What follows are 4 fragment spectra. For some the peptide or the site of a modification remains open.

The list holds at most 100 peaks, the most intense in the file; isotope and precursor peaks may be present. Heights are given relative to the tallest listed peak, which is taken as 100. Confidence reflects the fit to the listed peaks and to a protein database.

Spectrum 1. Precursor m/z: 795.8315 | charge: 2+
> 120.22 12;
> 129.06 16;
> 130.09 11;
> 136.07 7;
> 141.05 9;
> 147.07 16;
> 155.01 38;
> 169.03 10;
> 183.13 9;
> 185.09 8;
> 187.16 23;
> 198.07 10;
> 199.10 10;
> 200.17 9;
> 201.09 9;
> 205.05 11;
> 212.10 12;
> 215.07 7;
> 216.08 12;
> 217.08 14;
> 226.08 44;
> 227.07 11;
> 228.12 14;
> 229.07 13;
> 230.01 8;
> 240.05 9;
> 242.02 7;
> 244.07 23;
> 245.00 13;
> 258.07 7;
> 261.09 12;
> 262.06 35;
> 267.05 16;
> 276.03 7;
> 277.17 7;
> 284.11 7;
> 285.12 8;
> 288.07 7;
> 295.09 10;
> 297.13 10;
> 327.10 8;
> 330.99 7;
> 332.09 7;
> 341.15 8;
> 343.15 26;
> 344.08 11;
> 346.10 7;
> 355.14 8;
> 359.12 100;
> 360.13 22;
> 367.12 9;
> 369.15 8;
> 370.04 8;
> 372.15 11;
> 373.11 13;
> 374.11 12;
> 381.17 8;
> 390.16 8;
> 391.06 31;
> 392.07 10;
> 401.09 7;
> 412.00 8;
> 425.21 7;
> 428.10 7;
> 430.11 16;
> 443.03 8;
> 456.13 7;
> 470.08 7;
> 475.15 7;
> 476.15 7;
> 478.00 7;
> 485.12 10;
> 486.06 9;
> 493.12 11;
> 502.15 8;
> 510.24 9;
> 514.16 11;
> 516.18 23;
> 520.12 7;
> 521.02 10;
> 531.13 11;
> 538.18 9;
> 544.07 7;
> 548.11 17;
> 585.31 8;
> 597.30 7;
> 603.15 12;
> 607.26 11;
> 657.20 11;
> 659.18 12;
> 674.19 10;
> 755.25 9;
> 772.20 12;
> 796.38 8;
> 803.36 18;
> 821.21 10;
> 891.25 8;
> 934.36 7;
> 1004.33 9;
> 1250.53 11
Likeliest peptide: unidentified

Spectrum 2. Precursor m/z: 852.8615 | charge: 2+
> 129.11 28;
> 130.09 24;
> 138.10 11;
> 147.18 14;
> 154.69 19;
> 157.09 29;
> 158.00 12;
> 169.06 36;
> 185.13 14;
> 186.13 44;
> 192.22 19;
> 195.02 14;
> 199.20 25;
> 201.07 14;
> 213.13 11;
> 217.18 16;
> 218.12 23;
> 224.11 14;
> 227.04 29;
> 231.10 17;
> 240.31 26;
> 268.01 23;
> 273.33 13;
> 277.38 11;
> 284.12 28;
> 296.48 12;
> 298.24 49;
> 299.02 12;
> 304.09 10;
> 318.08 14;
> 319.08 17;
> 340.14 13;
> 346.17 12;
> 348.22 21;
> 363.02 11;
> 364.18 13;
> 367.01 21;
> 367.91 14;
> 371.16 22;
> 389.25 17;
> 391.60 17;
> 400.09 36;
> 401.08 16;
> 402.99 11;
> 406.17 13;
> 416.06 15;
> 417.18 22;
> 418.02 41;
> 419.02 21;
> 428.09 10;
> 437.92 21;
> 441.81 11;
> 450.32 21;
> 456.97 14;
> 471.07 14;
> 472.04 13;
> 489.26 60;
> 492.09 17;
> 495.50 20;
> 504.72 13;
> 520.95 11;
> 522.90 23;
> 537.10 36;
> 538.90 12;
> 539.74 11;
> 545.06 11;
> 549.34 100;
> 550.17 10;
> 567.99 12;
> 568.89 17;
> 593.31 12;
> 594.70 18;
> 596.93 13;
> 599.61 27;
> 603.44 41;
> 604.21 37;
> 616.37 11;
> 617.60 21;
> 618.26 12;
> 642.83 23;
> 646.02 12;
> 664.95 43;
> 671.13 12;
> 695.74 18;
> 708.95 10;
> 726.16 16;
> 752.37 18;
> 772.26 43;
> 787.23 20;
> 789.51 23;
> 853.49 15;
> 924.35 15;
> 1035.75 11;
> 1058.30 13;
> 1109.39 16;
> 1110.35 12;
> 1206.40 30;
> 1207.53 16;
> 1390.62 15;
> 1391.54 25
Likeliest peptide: unidentified

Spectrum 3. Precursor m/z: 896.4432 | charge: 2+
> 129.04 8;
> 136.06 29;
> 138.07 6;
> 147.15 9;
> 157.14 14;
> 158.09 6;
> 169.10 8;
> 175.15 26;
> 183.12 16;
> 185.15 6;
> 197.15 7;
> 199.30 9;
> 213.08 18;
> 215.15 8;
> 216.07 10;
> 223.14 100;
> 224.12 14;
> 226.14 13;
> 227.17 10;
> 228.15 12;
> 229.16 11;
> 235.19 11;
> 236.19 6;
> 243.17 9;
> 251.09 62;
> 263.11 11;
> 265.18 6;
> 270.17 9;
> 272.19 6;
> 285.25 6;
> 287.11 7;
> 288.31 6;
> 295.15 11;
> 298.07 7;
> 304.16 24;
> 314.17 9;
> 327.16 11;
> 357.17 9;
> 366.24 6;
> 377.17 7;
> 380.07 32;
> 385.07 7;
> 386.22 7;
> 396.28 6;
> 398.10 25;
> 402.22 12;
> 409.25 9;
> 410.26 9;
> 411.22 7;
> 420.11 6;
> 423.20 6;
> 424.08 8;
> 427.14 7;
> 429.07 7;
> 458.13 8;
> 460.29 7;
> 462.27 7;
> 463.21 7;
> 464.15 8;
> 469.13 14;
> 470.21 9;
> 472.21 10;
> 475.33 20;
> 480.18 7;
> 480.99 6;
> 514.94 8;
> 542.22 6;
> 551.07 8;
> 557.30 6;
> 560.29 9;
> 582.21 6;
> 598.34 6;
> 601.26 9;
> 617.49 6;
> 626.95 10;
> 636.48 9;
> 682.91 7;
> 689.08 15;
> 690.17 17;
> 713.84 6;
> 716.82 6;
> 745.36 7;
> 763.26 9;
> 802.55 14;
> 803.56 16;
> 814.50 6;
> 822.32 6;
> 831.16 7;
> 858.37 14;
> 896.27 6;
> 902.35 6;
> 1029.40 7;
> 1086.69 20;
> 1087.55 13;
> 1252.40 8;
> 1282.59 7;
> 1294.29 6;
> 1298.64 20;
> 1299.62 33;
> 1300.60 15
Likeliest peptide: no confident match

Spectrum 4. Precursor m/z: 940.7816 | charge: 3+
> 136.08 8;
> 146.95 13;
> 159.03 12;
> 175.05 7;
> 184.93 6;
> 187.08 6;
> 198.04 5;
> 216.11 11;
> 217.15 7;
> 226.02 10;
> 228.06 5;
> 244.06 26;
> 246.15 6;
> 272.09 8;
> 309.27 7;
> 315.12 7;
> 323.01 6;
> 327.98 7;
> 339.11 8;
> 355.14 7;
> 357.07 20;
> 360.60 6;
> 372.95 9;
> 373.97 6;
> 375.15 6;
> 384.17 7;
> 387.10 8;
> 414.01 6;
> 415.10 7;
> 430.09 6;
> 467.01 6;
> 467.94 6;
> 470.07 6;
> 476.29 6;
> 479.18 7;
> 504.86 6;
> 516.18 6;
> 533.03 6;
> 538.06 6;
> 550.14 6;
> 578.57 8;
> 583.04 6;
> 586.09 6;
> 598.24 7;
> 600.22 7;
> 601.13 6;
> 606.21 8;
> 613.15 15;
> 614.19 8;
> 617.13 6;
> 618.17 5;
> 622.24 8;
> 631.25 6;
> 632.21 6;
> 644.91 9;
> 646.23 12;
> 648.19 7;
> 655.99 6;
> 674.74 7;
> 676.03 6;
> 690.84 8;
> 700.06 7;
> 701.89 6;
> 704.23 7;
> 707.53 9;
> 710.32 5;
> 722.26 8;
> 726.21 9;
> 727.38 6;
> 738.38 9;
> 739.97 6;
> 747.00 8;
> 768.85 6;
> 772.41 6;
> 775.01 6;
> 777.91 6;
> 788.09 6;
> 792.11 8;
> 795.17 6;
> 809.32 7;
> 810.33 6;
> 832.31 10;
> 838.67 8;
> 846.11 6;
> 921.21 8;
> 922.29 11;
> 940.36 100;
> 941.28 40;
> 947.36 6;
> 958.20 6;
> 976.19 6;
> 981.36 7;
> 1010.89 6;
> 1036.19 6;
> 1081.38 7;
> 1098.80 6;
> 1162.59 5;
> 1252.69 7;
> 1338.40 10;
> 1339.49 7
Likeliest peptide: no confident match

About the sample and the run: Sample organism: Mus musculus. Acquisition instrument: Orbitrap Fusion Lumos. Fragment masses are of low resolution, good to about 0.5 m/z.